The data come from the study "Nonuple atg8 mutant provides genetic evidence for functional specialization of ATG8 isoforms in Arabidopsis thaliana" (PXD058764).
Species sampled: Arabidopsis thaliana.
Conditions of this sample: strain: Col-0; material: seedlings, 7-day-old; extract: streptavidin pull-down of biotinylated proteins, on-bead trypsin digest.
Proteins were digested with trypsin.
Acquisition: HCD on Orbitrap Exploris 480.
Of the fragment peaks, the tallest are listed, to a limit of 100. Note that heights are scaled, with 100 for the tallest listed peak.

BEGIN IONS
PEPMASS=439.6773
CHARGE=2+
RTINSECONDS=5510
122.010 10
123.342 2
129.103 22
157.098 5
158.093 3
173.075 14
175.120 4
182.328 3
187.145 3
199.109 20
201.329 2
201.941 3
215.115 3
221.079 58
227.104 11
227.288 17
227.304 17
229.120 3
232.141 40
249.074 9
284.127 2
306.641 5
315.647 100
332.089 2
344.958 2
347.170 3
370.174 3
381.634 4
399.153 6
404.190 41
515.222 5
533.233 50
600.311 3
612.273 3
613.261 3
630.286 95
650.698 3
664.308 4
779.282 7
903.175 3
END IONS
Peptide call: VC(mmts)PEGDGR
Assignment confidence: 99%
Modified residues: methylthio (MMTS) blocking on C2 | Theoretical neutral mass: 877.3422 Da | Share of listed intensity explained: 80% | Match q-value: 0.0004 | From protein: Protease 1 (P15636) | Location: 216-223 | Protein's organism: Achromobacter lyticus | Specificity: one end was not made by the enzyme | Stretches of unproven order: none
Ions assigned: 158.093 y1-NH3; 175.120 y1; 199.109 internal PE-CO; 215.115 y2-NH3; 221.079 a2; 227.104 internal PE; 232.141 y2; 249.074 b2; 284.127 internal PEG; 306.641 y6-H2O++; 315.647 y6++; 347.170 y3; 381.634 y7-NH3++; 399.153 internal PEGD; 404.190 y4; 515.222 y5-H2O; 533.233 y5; 612.273 y6-H2O; 613.261 y6-NH3; 630.286 y6; 779.282 y7